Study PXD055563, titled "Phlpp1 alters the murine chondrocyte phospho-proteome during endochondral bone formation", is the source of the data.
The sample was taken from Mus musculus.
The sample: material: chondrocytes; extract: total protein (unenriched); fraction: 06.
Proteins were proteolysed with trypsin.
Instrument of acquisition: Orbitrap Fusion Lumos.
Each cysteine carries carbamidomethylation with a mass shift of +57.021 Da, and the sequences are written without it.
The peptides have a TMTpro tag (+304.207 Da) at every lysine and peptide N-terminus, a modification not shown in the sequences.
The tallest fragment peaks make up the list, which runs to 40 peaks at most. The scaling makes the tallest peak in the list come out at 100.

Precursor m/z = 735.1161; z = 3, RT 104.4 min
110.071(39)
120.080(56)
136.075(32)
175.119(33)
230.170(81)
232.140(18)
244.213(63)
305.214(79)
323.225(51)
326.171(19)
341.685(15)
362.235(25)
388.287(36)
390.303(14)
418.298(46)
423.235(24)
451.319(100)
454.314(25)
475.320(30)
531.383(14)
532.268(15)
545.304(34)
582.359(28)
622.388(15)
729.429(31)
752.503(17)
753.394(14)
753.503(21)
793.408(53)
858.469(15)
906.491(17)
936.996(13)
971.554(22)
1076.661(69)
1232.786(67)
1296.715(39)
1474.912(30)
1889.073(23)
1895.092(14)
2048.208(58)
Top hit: GLKPLDIEFMK
Certainty: confident, 99%
Elemental formula: C84[13C]21H174N16[15N]6O25S; Calculated monoisotopic mass: 2202.3268 Da; Precursor error: -0.1 ppm; Backbone bonds with an ion: 8 of 10; From protein: Septin-7 (Septin7, O55131); Protein positions: 170-180; Organism: Mus musculus; Order not shown by the fragments: P4-D6
Identified fragments:
- immonium F, 120.08
- tag ion, 305.21
- internal PLD, 326.17
- b1, 362.24
- y1, 451.32
- b3²⁺, 454.31
- b2, 475.32
- y2, 582.36
- y3, 729.43
- y4, 858.47
- y5, 971.55
- b6, 1232.79
- y8, 1296.72
- b8, 1474.91